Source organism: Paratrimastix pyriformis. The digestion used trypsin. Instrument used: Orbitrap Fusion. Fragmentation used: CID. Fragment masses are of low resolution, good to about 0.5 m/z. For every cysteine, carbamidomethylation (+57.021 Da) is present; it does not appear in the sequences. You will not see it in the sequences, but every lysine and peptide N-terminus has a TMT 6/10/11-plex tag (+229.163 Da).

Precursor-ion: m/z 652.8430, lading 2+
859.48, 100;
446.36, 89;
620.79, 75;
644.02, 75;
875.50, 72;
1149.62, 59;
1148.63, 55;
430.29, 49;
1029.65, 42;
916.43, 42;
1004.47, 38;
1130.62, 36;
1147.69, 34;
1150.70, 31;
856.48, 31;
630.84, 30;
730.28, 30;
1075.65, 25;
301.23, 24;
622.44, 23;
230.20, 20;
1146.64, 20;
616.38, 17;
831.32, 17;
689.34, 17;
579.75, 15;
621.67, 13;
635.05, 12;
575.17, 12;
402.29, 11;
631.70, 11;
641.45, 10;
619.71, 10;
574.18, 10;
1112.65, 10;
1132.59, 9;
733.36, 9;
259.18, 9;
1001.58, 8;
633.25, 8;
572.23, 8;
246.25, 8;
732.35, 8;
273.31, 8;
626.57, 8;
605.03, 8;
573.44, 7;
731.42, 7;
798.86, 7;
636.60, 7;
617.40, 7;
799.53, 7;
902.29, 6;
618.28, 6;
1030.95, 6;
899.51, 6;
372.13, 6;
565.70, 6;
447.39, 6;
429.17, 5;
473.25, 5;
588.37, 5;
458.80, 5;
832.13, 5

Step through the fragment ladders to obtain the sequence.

The precursor m/z of 652.8430 at charge 2+ translates to a neutral mass of 1303.671 Da.

y series from the C-terminal end, starting value H2O + H+ (19.018):
y 446.36: +427.34 = a stretch of undetermined residues
y 689.34: +242.98 = a mass that would fit D + Q, or E + N, or G + W, or R + S
y 875.50: +186.16 = W
y 1004.47: +128.97 = E
Last y ion to MH+: 300.21 = A with the terminal +229.16

b ladder, starting at 1.007 for a proton, read from the N-terminus:
b1 301.23: +300.22 = A with the terminal +229.16
b2 430.29: +129.06 = E
b3 616.38: +186.09 = W
b4 730.28: +113.90 = N
b5 859.48: +129.20 = E
b6 916.43: +56.95 = G
b7 1029.65: +113.22 = L/I
b8 1130.62: +100.97 = T
From the last b ion up to MH+ less water: 156.05 = R

For the matched peptide, AEWNEGLTR, the calculated mass is 1303.672 Da. The ladders do not distinguish L from I.

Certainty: secure, 99%
What each peak is:
259.18,y2-NH3
273.31,a1
301.23,b1
402.29,a2
430.29,b2
446.36,y4
447.39,y4 M+1
588.37,a3
616.38,b3
617.40,b3 M+1
644.02,parent-H2O++
689.34,y6
730.28,b4
731.42,b4 M+1
859.48,b5
875.50,y7
899.51,b6-NH3
916.43,b6
1001.58,a7
1004.47,y8
1029.65,b7
1112.65,b8-H2O
1130.62,b8